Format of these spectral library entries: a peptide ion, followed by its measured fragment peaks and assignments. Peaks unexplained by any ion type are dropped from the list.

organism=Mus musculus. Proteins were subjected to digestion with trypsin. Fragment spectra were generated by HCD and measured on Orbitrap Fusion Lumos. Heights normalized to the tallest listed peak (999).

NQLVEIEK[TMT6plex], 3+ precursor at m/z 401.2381
(185.165) 85 <internal LV-28>
(213.160) 53 <internal LV>
(215.114) 29 <a2>
(225.098) 24 <b2-18>
(226.082) 317 <b2-17>
(229.118) 44 <internal VE>
(230.170) 306 <intact tag>
(242.150) 26 <internal QL>
(243.108) 857 <b2>
(244.157) 46 <y2-18^2>
(328.198) 22 <a3>
(338.182) 36 <b3-18>
(339.166) 139 <b3-17>
(341.218) 19 <internal QLV>
(342.202) 19 <internal LVE>
(356.193) 530 <b3>
(359.249) 24 <y1-17>
(376.275) 999 <y1>
(438.234) 16 <b4-17>
(455.261) 55 <b4>
(487.307) 363 <y2-18>
(505.318) 739 <y2>
(618.401) 69 <y3>
(729.434) 18 <y4-18>
Chance of being right: 99%

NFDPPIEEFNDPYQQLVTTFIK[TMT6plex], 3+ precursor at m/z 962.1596
(120.081) 166 <imm(F)>
(136.076) 106 <imm(Y)>
(230.170) 263 <intact tag>
(233.128) 156 <internal PY-28>
(234.124) 170 <a2>
(245.092) 193 <b2-17>
(257.124) 132 <internal QQ>
(261.124) 113 <internal PY>
(262.119) 230 <b2>
(292.129) 60 <internal YQ>
(308.197) 220 <internal PPI>
(360.119) 86 <b3-17>
(376.276) 895 <y1>
(377.146) 175 <b3>
(389.182) 315 <internal PYQ>
(437.240) 288 <internal PPIE>
(469.229) 90 <internal PIEE>
(474.199) 68 <b4>
(489.360) 947 <y2>
(517.241) 197 <internal PYQQ>
(566.282) 218 <internal PPIEE>
(630.325) 70 <internal PYQQL>
(636.428) 568 <y3>
(684.336) 73 <b6>
(713.351) 89 <internal PPIEEF>
(737.476) 397 <y4>
(813.378) 117 <b7>
(820.513) 57 <y5-18>
(838.524) 941 <y5>
(924.409) 134 <b8-18>
(937.592) 499 <y6>
(942.420) 999 <b8>
(1050.676) 131 <y7>
(1089.490) 66 <b9>
(1178.734) 90 <y8>
(1203.538) 105 <b10>
Chance of being right: 99%

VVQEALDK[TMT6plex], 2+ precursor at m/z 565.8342
(171.149) 375 <a2>
(199.144) 168 <b2>
(201.087) 34 <internal EA>
(201.123) 36 <internal LD-28>
(228.134) 126 <internal VQ>
(229.118) 41 <internal LD>
(230.113) 110 <internal QE-28>
(230.170) 355 <intact tag>
(240.098) 117 <internal QE-18>
(258.108) 237 <internal QE>
(300.155) 37 <internal ALD>
(311.135) 92 <internal QEA-18>
(327.203) 136 <b3>
(329.146) 136 <internal QEA>
(357.177) 65 <internal VQE>
(376.276) 999 <y1>
(428.214) 52 <internal VQEA>
(456.245) 55 <b4>
(457.761) 282 <y6-18^2>
(473.292) 49 <y2-18>
(491.303) 999 <y2>
(604.386) 768 <y3>
(675.423) 851 <y4>
(786.455) 144 <y5-18>
(804.465) 610 <y5>
(914.513) 53 <y6-18>
(915.497) 200 <y6-17>
(932.524) 178 <y6>
Chance of being right: 99%